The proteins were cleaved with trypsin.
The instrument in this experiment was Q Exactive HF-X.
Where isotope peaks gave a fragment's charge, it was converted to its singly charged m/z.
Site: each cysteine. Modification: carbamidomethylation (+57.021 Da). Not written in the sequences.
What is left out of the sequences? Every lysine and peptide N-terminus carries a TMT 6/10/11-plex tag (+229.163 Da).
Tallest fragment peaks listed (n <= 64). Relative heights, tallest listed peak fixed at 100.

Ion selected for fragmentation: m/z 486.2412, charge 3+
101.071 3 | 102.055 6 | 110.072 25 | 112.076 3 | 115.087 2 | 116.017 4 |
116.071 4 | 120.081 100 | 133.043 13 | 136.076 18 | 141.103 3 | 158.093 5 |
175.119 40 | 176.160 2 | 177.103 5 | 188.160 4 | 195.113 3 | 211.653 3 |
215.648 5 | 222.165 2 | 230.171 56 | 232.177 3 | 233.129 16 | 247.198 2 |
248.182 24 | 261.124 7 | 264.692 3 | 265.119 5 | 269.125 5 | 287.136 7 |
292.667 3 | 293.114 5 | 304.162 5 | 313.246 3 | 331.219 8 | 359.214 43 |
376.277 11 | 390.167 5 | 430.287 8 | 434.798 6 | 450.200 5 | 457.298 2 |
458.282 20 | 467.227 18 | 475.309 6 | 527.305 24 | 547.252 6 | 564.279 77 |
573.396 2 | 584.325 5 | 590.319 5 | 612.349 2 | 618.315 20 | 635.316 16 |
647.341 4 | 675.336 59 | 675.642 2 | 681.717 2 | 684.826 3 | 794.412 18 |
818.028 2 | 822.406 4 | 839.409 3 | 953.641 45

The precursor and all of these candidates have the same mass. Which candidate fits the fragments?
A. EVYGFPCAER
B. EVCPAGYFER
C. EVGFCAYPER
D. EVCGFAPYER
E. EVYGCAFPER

D
Matched b and y ions per candidate: 4 for A, 6 for B, 7 for C, 11 for D and 4 for E.

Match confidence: 99%
Explained peaks: 102.055: imm E | 120.081: imm F | 133.043: imm C(cam) | 136.076: imm Y | 158.093: y(1)-NH3 | 175.119: y(1) | 230.171: tag ion | 233.129: int PY-CO | 261.124: int PY | 265.119: int YE-CO | 287.136: y(2)-NH3 | 293.114: int YE | 304.162: y(2) | 331.219: a(1) | 359.214: b(1) | 390.167: int PYE | 430.287: a(2) | 450.200: y(3)-NH3 | 458.282: b(2) | 467.227: y(3) | 547.252: y(4)-NH3 | 564.279: y(4) | 590.319: a(3) | 618.315: b(3) | 635.316: y(5) | 647.341: a(4) | 675.336: b(4) | 794.412: a(5) | 822.406: b(5) | 839.409: y(7)